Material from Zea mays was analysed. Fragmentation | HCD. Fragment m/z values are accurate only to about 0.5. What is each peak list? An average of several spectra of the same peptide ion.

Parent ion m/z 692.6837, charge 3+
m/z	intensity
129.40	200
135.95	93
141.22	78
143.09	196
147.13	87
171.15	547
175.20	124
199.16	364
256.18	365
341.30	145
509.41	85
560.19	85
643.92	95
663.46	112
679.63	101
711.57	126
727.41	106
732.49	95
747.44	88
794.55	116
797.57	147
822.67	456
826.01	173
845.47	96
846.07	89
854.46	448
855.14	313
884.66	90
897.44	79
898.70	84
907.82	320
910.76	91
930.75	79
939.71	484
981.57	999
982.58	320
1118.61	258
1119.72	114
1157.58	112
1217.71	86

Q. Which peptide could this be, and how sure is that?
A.
1. VVGIGGTAGM(+15.99)VHPSTGYMVAR - very strong

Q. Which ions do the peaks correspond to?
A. 171.15: a2 | 175.20: y1 | 199.16: b2 | 256.18: b3 | 341.30: a4 | 560.19: y10²⁺ | 711.57: y13²⁺ | 797.57: y15²⁺ or y7 | 826.01: y16²⁺ | 845.47: y17-H2O²⁺ | 854.46: y17²⁺ | 884.66: y8 | 930.75: y19-H2O²⁺ | 939.71: y19²⁺ | 981.57: y9 | 982.58: y9 isotope | 1118.61: y10 | 1119.72: y10 isotope | 1217.71: y11

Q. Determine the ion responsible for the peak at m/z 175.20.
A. Peak m/z 175.20 -> y1: the last residue (R), charge 1+.

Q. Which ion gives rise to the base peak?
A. The signal at m/z 981.57 is annotated y9: the last 9 residues (PSTGYMVAR), charge 1+.

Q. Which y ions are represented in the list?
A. y1, y8, y9, y10, y11, y13, y16, y17 and y19.

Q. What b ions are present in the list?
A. b2 and b3.